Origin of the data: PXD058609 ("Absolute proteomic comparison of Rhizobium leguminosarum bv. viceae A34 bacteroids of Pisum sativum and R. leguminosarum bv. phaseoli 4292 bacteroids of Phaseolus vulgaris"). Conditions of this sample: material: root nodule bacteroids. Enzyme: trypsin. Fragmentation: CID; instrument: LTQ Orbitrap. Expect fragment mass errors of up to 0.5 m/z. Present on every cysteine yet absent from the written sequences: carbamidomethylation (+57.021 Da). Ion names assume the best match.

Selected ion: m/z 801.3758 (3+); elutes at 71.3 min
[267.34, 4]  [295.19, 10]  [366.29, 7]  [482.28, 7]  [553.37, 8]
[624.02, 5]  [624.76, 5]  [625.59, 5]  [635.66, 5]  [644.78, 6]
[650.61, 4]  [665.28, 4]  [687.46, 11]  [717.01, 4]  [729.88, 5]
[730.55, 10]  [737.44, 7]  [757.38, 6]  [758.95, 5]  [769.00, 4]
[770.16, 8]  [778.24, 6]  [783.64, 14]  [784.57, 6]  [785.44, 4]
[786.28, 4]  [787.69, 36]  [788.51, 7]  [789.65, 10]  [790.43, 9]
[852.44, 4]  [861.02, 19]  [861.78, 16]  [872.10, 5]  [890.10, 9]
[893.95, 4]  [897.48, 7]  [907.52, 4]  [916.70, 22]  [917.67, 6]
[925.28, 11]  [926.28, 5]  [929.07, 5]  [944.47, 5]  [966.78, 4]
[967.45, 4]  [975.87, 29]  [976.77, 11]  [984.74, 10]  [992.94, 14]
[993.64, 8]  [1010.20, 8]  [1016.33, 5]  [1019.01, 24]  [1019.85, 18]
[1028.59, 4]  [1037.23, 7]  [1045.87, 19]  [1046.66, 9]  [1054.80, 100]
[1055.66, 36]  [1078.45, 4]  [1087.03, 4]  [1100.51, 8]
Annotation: 482.28 -> y4+, 553.37 -> y5+ +A, 737.44 -> y7+ +LA, 1078.45 -> y10+ +NNL, 729.88 -> y14++, 787.69 -> y15++ +N[Deamidated], 861.02 -> y16++ +F, 975.87 -> y18++ +TQ, 1019.01 -> y19++ +S, 1054.80 -> y20++ +A, 295.19 -> b2+ +FF, 366.29 -> b3+ +A, 944.47 -> b8+, 890.10 -> b16++, 665.28 -> b6-NH3+, 925.28 -> y17++ or b17++
Proposed sequence: FFASTQFN[Deamidated]GGHENNLLAAYDGK
Certainty: highly likely, 95%
PTMs: deamidation on N8
Calculated monoisotopic mass: 2401.0975 Da
Error: +3.4 ppm
Order taken from the database: T5-Q6, G9-E12, N13-L15, Y19-K22